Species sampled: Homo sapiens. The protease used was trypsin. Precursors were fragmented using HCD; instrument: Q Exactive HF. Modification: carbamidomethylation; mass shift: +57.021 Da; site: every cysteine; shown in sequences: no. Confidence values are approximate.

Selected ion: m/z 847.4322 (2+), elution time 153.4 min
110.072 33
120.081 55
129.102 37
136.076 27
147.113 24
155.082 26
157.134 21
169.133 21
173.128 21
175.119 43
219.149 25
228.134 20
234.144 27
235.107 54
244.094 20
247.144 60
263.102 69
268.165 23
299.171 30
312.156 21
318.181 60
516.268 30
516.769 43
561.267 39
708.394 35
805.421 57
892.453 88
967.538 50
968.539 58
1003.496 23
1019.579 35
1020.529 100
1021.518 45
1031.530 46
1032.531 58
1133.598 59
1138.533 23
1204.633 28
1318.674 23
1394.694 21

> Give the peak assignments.
175.119 -> y1 +R, 805.421 -> y6, 892.453 -> y7 +S, 1133.598 -> y9 +LQ, 1204.633 -> y10 +A, 1318.674 -> y11 +N, 263.102 -> b2 +DF, 561.267 -> b5 +LNA, 235.107 -> a2, 228.134 -> internal-LN, 299.171 -> internal-LNA, 120.081 -> immonium F, 136.076 -> immonium Y

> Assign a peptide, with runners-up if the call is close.
DFLNALQSPIEYQR - near certain

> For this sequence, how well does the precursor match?
Using the theoretical m/z of 847.4308, one obtains an error of +1.6 ppm.

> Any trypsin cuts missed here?
No, none.